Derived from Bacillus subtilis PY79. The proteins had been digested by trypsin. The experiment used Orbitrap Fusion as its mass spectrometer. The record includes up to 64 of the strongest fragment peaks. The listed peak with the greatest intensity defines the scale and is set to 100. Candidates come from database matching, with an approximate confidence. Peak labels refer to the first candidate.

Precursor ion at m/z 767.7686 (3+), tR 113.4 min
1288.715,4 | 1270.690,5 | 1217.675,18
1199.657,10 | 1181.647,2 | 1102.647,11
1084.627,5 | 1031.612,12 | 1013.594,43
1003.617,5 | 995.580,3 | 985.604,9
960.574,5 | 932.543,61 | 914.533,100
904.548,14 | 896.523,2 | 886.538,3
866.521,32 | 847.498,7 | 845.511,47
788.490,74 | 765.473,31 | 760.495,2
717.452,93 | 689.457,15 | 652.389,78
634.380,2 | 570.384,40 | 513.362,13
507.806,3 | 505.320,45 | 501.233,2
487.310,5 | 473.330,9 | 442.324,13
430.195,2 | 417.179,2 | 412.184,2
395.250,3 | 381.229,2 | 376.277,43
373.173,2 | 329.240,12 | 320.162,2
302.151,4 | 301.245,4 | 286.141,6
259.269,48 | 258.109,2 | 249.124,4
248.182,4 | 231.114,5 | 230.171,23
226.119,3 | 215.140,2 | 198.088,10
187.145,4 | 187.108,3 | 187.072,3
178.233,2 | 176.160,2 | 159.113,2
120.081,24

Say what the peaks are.
914.533 is b8-H2O | 717.452 is b5 | 652.389 is y3 | 788.490 is b6 | 932.543 is b8 | 845.511 is b7 | 505.320 is y2 | 376.277 is y1 | 1013.594 is y6 | 570.384 is b4 | 866.521 is y5 | 765.473 is y4 | 120.081 is immonium F | 230.171 is cleaved tag | 1217.675 is b11 | 689.457 is a5 | 904.548 is a8 | 513.362 is b3 | 442.324 is b2 | 1031.612 is b9 | 329.240 is b1 | 1102.647 is b10 | 1199.657 is y8 | 286.141 is internal VAD | 1270.690 is y9 | 231.114 is internal FT-H2O | 1003.617 is a9 | 487.310 is y2-H2O | 1084.627 is y7 | 1288.715 is b12 | 249.124 is internal FT | 302.151 is internal AFT-H2O | 187.145 is internal TL-CO | 301.245 is a1 | 995.580 is y6-H2O | 187.072 is internal AD | 187.108 is internal SV | 258.109 is internal ADA | 760.495 is a6 | 159.113 is internal SV-CO | 1181.647 is y8-H2O | 320.162 is internal AFT | 634.380 is y3-H2O | 373.173 is internal SVAD | 215.140 is internal TL

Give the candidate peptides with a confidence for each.
(tmt)-VLAGFAGSVADAFTLFEK(tmt)
Probability correct: 0.99

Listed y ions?
y1, y2, y3, y4, y5, y6, y7, y8 and y9.

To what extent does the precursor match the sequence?
The expected m/z is 767.7680, making the error +0.8 ppm.